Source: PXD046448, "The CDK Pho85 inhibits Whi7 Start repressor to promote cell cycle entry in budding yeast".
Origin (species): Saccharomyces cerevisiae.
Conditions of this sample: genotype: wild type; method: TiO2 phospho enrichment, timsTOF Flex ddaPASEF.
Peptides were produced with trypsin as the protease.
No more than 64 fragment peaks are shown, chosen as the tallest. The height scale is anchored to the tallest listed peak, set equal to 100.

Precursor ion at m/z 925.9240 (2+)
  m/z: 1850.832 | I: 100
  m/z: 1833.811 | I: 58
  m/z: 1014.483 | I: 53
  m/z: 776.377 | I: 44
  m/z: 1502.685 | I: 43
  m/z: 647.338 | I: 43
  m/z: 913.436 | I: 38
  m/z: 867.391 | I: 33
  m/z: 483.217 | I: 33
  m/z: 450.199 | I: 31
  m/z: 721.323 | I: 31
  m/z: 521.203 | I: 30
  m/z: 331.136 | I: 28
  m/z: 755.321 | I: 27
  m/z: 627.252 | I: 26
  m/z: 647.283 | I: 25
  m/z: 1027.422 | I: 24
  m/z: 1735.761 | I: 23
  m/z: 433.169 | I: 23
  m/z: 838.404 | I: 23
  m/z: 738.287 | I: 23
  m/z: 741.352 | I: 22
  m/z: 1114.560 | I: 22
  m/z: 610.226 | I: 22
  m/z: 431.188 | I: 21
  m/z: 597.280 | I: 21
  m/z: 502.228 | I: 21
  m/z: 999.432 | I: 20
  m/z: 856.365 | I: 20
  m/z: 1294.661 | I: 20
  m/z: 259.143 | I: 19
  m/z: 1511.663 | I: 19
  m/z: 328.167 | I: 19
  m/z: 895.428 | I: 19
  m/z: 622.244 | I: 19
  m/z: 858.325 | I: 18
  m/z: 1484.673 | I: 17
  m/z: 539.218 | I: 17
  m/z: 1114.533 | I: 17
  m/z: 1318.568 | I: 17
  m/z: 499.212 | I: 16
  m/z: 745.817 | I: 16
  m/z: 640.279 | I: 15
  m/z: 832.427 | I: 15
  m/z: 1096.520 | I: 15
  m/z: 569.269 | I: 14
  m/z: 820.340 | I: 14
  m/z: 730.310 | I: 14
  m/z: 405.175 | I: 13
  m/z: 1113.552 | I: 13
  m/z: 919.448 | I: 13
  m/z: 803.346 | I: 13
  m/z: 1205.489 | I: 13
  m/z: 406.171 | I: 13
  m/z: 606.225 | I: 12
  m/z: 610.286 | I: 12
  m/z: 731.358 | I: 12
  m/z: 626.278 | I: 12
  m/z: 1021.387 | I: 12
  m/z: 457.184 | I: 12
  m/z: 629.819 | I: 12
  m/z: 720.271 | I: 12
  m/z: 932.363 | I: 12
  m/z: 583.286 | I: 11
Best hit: NSFTC[Carbamidomethyl]QVTHEGNTVEK
Assignment confidence: 0.99
Modifications: carbamidomethylation on C5
Chemical formula: C76H119N23O29S
Explained intensity: 36%
Backbone bonds with an ion: 8 of 15
Ion assignments:
  331.136 b3-18
  433.169 b4-17
  450.199 b4
  610.226 b5
  647.338 y6
  720.271 b6-18
  738.287 b6
  776.377 y7
  895.428 y8-18
  913.436 y8
  1014.483 y9
  1096.520 y10-17
  1113.552 y10
  1484.673 y13-18
  1502.685 y13
  1850.832 precursor